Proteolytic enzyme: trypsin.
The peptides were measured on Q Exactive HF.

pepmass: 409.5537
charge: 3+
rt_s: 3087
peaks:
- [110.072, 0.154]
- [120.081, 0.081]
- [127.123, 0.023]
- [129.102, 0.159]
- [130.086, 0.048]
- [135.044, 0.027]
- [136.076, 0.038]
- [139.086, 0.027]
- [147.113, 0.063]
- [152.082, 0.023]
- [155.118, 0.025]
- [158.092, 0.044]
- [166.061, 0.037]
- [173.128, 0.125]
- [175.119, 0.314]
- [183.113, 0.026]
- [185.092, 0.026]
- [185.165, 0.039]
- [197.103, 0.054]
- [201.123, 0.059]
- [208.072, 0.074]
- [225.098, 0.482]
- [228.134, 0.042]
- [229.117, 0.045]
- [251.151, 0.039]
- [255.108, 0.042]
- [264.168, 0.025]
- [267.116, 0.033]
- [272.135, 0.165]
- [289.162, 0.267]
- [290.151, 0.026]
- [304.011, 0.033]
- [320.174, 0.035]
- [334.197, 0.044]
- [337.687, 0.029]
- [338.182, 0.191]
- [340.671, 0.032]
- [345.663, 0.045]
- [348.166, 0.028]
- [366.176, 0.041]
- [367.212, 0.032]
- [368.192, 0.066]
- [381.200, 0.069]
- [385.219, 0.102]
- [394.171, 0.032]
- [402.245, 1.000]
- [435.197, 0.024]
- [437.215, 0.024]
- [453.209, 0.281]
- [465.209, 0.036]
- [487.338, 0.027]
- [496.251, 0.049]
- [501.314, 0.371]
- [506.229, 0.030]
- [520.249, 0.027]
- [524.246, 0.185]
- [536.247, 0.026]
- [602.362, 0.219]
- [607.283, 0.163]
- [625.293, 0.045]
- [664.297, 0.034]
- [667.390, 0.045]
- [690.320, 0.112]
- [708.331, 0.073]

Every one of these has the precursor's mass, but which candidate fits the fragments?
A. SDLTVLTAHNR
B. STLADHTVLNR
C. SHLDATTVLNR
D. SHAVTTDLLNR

Which one? C, SHLDATTVLNR.

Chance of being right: 99%
Assignments:
| m/z | ion |
|---|---|
| 110.072 | imm H |
| 158.092 | y1-NH3 |
| 173.128 | internal-TV-CO |
| 175.119 | y1 |
| 183.113 | internal-TV-H2O |
| 197.103 | a2 |
| 201.123 | internal-TV |
| 225.098 | b2 |
| 228.134 | internal-LN |
| 229.117 | internal-LD |
| 251.151 | internal-HL |
| 272.135 | y2-NH3 |
| 289.162 | y2 |
| 320.174 | b3-H2O |
| 338.182 | b3 |
| 366.176 | internal-HLD |
| 385.219 | y3-NH3 |
| 402.245 | y3 |
| 435.197 | b4-H2O |
| 437.215 | internal-HLDA |
| 453.209 | b4 |
| 496.251 | a5 |
| 501.314 | y4 |
| 524.246 | b5 |
| 602.362 | y5 |
| 607.283 | b6-H2O |
| 625.293 | b6 |
| 708.331 | b7-H2O |